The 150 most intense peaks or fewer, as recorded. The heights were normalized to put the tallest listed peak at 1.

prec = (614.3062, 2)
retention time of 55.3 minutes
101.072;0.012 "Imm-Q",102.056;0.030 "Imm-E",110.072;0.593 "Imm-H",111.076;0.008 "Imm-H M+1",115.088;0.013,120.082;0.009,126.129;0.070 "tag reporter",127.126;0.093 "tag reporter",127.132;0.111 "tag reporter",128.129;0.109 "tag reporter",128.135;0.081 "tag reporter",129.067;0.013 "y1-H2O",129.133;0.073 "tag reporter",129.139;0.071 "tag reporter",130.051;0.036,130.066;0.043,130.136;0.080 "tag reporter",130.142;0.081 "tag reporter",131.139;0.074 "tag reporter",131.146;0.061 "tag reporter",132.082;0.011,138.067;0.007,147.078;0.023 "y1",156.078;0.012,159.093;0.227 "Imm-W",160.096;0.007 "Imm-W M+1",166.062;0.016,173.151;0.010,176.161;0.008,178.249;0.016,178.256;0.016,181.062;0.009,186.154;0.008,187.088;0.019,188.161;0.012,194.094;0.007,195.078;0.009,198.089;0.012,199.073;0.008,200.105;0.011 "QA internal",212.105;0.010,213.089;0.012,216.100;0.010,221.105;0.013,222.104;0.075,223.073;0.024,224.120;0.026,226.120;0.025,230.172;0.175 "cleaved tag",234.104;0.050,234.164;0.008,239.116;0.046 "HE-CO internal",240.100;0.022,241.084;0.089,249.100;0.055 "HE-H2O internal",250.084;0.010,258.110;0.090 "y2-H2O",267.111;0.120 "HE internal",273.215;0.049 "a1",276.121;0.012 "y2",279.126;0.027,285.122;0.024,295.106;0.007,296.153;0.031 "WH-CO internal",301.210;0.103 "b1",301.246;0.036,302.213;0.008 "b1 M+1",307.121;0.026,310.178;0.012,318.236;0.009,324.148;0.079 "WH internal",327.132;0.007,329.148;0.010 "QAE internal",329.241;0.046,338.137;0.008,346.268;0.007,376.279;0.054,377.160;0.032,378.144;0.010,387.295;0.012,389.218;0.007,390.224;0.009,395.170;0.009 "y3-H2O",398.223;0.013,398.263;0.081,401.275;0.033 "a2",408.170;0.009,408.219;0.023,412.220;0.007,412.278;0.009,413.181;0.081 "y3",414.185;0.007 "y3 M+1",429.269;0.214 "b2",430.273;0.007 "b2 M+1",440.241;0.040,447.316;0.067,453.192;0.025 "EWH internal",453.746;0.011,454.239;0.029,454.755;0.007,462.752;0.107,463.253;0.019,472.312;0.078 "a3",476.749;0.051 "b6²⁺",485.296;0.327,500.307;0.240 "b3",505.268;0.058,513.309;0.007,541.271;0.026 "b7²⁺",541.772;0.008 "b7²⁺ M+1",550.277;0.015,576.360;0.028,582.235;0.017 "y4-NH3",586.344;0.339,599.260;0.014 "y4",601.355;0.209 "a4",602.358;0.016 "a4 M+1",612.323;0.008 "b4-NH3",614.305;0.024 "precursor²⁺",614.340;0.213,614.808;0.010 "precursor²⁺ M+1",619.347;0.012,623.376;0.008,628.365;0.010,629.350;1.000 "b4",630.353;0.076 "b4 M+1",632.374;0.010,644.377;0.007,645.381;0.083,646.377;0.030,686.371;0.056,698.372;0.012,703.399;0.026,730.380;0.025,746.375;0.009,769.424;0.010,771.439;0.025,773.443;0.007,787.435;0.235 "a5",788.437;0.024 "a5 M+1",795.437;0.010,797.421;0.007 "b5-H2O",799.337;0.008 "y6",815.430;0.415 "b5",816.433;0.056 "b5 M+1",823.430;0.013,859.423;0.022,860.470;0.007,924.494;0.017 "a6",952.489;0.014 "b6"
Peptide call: (+229.16)-AQAEWHEQ [firm]
Chemical formula: C51[13C]4H79N14[15N]O17
Calculated monoisotopic mass: 1226.5883 Da
Error: +7.8 ppm
Intensity explained: 67%
Observed mass: 1226.598 Da
Order taken from the database: none

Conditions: Species of origin: Desulfitobacterium hafniense DCB-2. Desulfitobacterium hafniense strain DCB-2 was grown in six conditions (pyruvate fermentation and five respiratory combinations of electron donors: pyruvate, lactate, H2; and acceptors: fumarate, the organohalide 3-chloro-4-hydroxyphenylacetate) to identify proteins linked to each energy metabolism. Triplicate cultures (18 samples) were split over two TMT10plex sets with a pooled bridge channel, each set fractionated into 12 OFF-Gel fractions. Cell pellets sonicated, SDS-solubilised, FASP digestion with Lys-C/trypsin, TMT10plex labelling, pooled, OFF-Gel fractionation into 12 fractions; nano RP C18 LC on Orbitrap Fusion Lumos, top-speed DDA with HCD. Conditions of this sample: strain: DCB-2; material: cells; extract: OFF-Gel peptide fraction; fraction: 02. The digestion used trypsin. Mass spectrometer: Orbitrap Fusion Lumos. Fragmentation method: HCD.